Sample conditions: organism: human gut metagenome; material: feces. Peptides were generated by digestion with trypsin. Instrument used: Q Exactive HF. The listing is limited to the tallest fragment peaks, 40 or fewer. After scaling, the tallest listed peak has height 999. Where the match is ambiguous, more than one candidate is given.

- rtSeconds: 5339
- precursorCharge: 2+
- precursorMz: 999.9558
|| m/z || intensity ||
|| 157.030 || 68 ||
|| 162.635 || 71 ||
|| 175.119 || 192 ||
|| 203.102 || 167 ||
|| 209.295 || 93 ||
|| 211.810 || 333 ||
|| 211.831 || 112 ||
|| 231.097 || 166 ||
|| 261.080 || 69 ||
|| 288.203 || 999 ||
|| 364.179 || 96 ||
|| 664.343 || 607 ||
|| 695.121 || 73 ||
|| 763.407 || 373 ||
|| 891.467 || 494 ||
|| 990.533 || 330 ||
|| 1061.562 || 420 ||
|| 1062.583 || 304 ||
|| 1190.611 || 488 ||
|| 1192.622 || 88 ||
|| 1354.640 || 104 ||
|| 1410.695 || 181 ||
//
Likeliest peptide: TEENDGYEAVQVGFGDIR 99%
Backbone bonds with an ion: 10 of 17 | Neutral mass: 1997.897 Da | Order taken from the database: T1-E2, E3-D5, G6-Y7, G13-D16
Fragment assignments: 175.119 (y1), 288.203 (y2), 664.343 (y6), 763.407 (y7), 891.467 (y8), 990.533 (y9), 1061.562 (y10), 1190.611 (y11), 1410.695 (y13), 231.097 (b2), 203.102 (a2), 1062.583 (y10 13C)